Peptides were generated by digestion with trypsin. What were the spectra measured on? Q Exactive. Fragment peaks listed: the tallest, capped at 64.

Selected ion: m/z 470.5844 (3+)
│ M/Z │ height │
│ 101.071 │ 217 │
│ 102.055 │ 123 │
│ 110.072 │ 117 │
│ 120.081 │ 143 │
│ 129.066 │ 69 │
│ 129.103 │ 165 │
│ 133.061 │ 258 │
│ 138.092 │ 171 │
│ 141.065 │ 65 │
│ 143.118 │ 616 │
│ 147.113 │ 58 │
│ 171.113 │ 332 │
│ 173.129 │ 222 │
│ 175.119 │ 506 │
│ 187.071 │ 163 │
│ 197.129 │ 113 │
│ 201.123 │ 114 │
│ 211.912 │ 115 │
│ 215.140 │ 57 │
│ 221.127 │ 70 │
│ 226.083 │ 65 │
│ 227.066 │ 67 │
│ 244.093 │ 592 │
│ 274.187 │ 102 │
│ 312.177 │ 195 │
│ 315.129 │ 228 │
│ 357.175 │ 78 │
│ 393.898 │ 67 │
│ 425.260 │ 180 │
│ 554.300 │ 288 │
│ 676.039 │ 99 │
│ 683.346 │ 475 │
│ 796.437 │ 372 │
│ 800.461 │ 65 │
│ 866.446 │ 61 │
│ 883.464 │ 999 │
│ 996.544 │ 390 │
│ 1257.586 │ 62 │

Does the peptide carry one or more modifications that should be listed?
No reportable modification.

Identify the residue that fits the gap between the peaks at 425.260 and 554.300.
The spacing of 129.040 matches glutamate (E), whose residue mass is 129.043.

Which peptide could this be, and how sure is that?
VADQLSLEEIHR
Estimated confidence: confident

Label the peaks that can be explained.
m/z 101.071: imm(Q)
m/z 102.055: imm(E)
m/z 110.072: imm(H)
m/z 143.118: a2
m/z 171.113: b2
m/z 173.129: int. LS-28
m/z 175.119: y1
m/z 187.071: int. AD
m/z 201.123: int. LS
m/z 244.093: int. DQ
m/z 312.177: y2
m/z 315.129: int. ADQ
m/z 357.175: int. DQL
m/z 425.260: y3
m/z 554.300: y4
m/z 683.346: y5
m/z 796.437: y6
m/z 866.446: y7-17
m/z 883.464: y7
m/z 996.544: y8

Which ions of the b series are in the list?
b2.